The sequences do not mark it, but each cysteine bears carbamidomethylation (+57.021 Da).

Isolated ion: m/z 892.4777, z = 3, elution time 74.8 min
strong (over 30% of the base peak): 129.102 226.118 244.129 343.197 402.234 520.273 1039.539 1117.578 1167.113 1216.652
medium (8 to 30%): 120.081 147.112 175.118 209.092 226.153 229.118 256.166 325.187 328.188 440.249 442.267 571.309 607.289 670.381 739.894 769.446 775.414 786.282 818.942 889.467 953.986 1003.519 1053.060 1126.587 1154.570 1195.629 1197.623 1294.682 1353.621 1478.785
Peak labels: 147.112 [y1 +K], 402.234 [y4 +PSA], 1039.539 [y10], 520.273 [y10^2], 1154.570 [y11 +D], 1478.785 [y14 +PKV], 739.894 [y14^2], 775.414 [y15^2 +A], 889.467 [y17^2 +VE], 953.986 [y18^2 +E], 1003.519 [y19^2 +V], 1053.060 [y20^2 +V], 1117.578 [y21^2 +E], 1167.113 [y22^2 +V], 1216.652 [y23^2 +V], 244.129 [b2 +DK], 343.197 [b3 +V], 442.267 [b4 +V], 571.309 [b5 +E], 670.381 [b6 +V], 769.446 [b7 +V], 1126.587 [b10 +EVE], 1197.623 [b11 +A], 1294.682 [b12 +P], 818.942 [b15^2 +KVD], 129.102 [y1-H2O], 226.118 [b2-H2O], 325.187 [b3-H2O], 226.153 [PK internal], 229.118 [VE internal], 328.188 [VVE internal], 440.249 [PKVD internal]
Top candidate: DKVVEVVEVEAPKVDPPVQSEPSAK [confident]
Chemical formula: C118H195N29O41 | Mass error: +1.8 ppm | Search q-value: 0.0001 | Observed mass: 2674.411 Da

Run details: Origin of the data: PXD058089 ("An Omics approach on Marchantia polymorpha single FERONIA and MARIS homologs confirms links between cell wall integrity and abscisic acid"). The specimen is from Marchantia polymorpha. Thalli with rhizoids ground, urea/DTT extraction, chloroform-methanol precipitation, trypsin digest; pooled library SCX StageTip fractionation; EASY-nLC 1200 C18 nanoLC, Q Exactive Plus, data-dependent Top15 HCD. Sample details: run type: fraction series; material: thallus with rhizoids; pooled conditions: Tak-1, Tak-2, Mpfer-1, Mpmri-1; extract: strong cation exchange fractionation; fraction: SCX fraction 6. Peptides were produced with trypsin as the protease. These are HCD spectra acquired on Q Exactive Plus.